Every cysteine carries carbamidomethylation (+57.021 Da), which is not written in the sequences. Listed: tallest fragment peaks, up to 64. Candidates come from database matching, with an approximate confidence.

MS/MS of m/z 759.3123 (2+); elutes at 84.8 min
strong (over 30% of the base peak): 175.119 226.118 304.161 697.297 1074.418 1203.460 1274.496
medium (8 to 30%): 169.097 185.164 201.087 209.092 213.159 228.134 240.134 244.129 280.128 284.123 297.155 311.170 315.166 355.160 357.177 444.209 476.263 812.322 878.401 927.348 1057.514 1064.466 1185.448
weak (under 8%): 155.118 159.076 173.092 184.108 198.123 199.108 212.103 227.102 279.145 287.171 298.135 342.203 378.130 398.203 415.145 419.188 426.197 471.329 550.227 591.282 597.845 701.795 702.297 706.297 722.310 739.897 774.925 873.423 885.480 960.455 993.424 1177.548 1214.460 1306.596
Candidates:
1. DKAEFDDFMDER, 99%
Elemental formula: C64H92N16O25S | Theoretical neutral mass: 1516.6140 Da | Precursor error: -2.6 ppm | Explained intensity: 65% | Cleavages seen: 11 of 11 | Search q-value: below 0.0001 | From protein: DUF2852 domain-containing protein (SPO2567, Q5LQC5) | Position in protein: 117-128 | Species: Ruegeria pomeroyi
Marked peaks:
  173.09 internal AE-CO
  175.12 y1
  201.09 internal AE
  226.12 b2-H2O
  227.10 b2-NH3
  244.13 b2
  287.17 a3
  297.16 b3-H2O
  304.16 y2
  315.17 b3
  378.13 internal FDD
  419.19 y3
  426.20 b4-H2O
  444.21 b4
  550.23 y4
  591.28 b5
  697.30 y5
  701.80 y11(2+)
  702.30 y11(2+) iso1
  706.30 b6
  812.32 y6
  927.35 y7
  1074.42 y8
  1185.45 y9-H2O
  1203.46 y9
  1214.46 b10
  1274.50 y10
Looks chimeric with: IVELADGVSEAEMR [z=2] - b2 213.16, b3 342.20, y6 722.31, y8 878.40, y9 993.42, y10 1064.47, y11 1177.55, y12 1306.60

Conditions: The study covers Alteromonas macleodii and Ruegeria pomeroyi DSS-3. Sample conditions: strain: DSS-3; material: cells; medium: acetate. Proteins were proteolysed with trypsin. The spectra were recorded on Orbitrap Fusion.